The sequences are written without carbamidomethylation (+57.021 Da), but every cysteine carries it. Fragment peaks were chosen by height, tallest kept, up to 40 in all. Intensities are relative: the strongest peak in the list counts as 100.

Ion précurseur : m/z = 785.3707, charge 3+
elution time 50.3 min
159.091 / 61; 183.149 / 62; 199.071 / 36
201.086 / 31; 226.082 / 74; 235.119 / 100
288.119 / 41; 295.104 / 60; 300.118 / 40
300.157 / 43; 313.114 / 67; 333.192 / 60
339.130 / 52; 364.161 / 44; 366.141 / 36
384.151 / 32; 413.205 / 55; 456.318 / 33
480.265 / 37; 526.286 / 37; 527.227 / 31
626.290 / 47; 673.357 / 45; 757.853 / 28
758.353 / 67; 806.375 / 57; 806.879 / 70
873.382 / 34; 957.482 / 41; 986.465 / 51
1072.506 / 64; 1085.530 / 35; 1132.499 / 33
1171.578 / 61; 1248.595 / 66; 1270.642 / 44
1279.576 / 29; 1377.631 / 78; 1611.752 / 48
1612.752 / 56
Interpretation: ENSAEIVPHEYVLDYDFWK - 99%
Formula: C110H152N24O34; Backbone bonds with an ion: 10 of 18; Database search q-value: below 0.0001; Protein match: tRNA (guanine(37)-N(1))-methyltransferase (TRM5, P38793); Taxon: Saccharomyces cerevisiae; Order not fixed by the main ion series: E1-V7, Y15-D16, W18-K19
Marked peaks:
159.091 / 61 (Imm-W); 183.149 / 62 (unknown); 199.071 / 36 (unknown)
201.086 / 31 (internal AE); 226.082 / 74 (b2-H2O); 235.119 / 100 (internal PH)
288.119 / 41 (internal SAE); 295.104 / 60 (unknown); 300.118 / 40 (unknown)
300.157 / 43 (unknown); 313.114 / 67 (b3-H2O); 333.192 / 60 (y2)
339.130 / 52 (unknown); 364.161 / 44 (internal PHE); 366.141 / 36 (unknown)
384.151 / 32 (b4-H2O); 413.205 / 55 (unknown); 456.318 / 33 (unknown)
480.265 / 37 (y3); 526.286 / 37 (unknown); 527.227 / 31 (internal PHEY)
626.290 / 47 (internal PHEYV); 673.357 / 45 (unknown); 757.853 / 28 (y11 2+)
758.353 / 67 (y5); 806.375 / 57 (y12 2+); 806.879 / 70 (y12 2+ isotope)
873.382 / 34 (y6); 957.482 / 41 (unknown); 986.465 / 51 (y7)
1072.506 / 64 (unknown); 1085.530 / 35 (y8); 1132.499 / 33 (unknown)
1171.578 / 61 (unknown); 1248.595 / 66 (y9); 1270.642 / 44 (unknown)
1279.576 / 29 (unknown); 1377.631 / 78 (y10); 1611.752 / 48 (y12)
1612.752 / 56 (y12 isotope)

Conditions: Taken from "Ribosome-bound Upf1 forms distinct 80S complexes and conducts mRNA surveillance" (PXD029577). The analysed material came from Saccharomyces cerevisiae. enzyme=trypsin.